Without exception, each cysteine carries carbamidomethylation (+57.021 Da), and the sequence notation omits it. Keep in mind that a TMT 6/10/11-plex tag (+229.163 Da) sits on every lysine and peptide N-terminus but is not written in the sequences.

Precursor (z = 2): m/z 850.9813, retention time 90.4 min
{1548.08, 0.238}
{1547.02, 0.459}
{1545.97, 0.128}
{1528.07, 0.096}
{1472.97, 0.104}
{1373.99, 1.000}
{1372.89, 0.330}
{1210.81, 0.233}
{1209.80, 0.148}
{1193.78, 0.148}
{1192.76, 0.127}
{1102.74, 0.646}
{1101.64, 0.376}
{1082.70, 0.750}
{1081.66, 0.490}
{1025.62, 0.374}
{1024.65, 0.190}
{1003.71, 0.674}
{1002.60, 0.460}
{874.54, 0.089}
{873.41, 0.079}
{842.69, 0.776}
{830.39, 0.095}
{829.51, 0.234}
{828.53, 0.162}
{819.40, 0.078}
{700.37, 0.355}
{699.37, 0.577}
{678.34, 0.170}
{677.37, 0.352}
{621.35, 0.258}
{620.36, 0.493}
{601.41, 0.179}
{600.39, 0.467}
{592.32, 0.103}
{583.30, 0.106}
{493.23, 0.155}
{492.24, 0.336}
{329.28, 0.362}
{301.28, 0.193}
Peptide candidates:
1. VYQGPVEVPAGTVR: 0.99
Molecular formula: C74[13C]4H126N19[15N]O22; Mass error: +1.2 ppm; Bond coverage: 7 of 13; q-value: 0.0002; Protein's organism: Paratrimastix pyriformis; Neutral mass: 1699.948 Da; Residues whose order the peaks leave open: P5-V6, P9-R14
Peak annotations:
600.39: y6+
699.37: y7+ +V
828.53: y8+ +E
1024.65: y10+ +PV
1081.66: y11+ +G
1209.80: y12+ +Q
1372.89: y13+ +Y
329.28: b1+ +V
492.24: b2+ +Y
620.36: b3+ +Q
677.37: b4+ +G
873.41: b6+ +PV
1002.60: b7+ +E
1101.64: b8+ +V
583.30: y6-NH3+
1192.76: y12-NH3+
301.28: a1+
592.32: a3+
601.41: y6+ iso1
621.35: b3+ iso1
678.34: b4+ iso1

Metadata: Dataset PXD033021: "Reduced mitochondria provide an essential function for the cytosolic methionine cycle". The biological source of the sample is Paratrimastix pyriformis. The sample: material: cells; tmt channels: differential centrifugation subcellular fractions (LOPIT). Proteolysis: trypsin. MS2 spectra: CID, acquired on Orbitrap Fusion. MS2 resolution: low (0.5 m/z tolerance).